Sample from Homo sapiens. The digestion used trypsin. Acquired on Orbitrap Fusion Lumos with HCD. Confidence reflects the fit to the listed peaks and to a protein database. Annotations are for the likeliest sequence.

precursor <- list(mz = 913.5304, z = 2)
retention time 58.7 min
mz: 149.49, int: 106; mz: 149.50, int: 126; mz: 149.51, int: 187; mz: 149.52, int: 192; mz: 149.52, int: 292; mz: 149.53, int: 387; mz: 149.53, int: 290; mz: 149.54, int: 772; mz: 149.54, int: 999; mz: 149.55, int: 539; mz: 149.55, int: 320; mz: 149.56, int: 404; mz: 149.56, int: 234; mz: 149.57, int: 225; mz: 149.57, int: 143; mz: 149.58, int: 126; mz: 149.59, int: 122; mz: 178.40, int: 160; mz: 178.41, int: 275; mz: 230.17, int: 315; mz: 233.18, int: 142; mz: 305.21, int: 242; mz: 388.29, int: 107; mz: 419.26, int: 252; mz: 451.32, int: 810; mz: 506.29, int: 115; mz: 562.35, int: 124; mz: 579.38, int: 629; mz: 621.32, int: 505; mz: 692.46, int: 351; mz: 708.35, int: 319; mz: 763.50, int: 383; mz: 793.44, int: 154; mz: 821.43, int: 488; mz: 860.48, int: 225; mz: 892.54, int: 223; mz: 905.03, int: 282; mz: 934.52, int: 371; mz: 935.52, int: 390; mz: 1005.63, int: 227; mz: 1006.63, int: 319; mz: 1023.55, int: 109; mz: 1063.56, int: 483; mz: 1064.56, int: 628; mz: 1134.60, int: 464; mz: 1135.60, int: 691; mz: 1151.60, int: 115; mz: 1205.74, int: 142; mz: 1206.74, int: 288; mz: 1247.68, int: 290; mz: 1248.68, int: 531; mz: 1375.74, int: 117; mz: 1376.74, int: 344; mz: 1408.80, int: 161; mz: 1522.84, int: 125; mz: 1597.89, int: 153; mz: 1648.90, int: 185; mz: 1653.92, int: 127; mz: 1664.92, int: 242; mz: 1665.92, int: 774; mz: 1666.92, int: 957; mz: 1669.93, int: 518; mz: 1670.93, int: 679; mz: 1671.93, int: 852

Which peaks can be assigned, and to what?
  451.32 y1
  579.38 y2
  692.46 y3
  763.50 y4
  892.54 y5
  1005.63 y6
  1205.74 y8
  419.26 b1
  506.29 b2
  621.32 b3
  708.35 b4
  821.43 b5
  934.52 b6
  1063.56 b7
  1134.60 b8
  1247.68 b9
  1375.74 b10
  562.35 y2-17
  793.44 a5
  305.21 tag ion
  935.52 b6 13C
  1064.56 b7 13C

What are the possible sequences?
1. [TMTpro]-NSDSILEAIQK[TMTpro] [99%]